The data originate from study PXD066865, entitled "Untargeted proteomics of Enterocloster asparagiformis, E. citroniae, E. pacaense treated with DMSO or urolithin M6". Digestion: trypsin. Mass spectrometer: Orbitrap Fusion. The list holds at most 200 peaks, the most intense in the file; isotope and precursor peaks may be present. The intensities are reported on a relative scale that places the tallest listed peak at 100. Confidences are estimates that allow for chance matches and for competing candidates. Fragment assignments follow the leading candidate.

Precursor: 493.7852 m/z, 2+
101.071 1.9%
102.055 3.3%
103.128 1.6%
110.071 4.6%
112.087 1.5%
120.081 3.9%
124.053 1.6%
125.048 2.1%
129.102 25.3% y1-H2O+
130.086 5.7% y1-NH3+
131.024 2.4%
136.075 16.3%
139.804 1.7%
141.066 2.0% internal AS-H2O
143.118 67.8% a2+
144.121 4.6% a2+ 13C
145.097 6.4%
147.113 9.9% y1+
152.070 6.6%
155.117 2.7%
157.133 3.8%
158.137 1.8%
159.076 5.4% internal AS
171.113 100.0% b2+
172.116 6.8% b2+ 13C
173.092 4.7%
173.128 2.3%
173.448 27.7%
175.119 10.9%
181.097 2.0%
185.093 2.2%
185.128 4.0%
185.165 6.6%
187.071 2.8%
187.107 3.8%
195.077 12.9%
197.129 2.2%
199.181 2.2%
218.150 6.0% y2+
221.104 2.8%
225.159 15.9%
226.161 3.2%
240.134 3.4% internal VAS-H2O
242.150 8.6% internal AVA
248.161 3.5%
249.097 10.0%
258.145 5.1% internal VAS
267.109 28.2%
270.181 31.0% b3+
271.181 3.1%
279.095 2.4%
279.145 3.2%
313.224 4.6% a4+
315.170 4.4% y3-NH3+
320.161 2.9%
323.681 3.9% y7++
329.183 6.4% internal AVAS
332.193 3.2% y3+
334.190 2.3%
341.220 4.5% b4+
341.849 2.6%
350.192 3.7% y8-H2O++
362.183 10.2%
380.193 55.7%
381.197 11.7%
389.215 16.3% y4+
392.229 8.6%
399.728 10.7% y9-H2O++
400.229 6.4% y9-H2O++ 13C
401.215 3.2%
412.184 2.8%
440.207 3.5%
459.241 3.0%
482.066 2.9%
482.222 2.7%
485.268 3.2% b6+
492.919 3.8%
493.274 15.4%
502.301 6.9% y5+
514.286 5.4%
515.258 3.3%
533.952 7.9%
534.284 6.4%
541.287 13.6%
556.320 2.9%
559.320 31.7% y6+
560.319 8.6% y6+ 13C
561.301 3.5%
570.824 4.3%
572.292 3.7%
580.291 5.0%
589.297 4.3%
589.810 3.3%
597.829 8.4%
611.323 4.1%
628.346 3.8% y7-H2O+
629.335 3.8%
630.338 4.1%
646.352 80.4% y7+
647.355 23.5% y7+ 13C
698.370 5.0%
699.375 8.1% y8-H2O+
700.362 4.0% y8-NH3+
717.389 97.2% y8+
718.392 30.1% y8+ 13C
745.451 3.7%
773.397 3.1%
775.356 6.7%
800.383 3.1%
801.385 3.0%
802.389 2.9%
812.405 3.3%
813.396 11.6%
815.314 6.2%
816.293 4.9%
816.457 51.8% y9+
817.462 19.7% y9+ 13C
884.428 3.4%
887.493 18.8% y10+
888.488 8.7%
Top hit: VAVASGLGNAK
Match confidence: very high, 99%
Mods: none
Molecular formula: C42H75N13O14
Theoretical neutral mass: 985.5556 Da
Explained intensity: 60%
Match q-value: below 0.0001
Neutral mass: 985.556 Da